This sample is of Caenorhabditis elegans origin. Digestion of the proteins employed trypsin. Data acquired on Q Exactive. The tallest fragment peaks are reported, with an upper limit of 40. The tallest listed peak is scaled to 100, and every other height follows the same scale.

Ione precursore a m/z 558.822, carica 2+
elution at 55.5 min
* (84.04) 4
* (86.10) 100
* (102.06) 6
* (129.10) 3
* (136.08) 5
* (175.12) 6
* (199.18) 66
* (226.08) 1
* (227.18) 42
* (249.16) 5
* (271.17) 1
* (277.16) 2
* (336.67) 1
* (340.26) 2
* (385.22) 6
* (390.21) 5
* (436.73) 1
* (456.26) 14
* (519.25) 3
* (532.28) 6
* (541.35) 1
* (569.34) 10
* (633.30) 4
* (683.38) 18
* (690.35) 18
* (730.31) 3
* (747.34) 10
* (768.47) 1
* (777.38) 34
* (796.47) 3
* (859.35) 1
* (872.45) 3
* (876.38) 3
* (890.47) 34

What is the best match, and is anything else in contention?
LILSGTGNVSR - near certain

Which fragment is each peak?
y1 = 175.12 | y5 = 532.28 | y7 = 690.35 | y8 = 777.38 | y9 = 890.47 | b2 = 227.18 | b3 = 340.26 | y7-H2O++ = 336.67 | y9-H2O = 872.45 | y9-H2O++ = 436.73 | a2 = 199.18 | immonium L/I = 86.10
Likely interfering peptide: RLDAINLENNETNR (3+), giving b3 = 385.22 | y3 = 390.21 | b4 = 456.26 | y4 = 519.25 | b5 = 569.34 | b6 = 683.38 | y6 = 747.34 | b7 = 796.47 | y7 = 876.38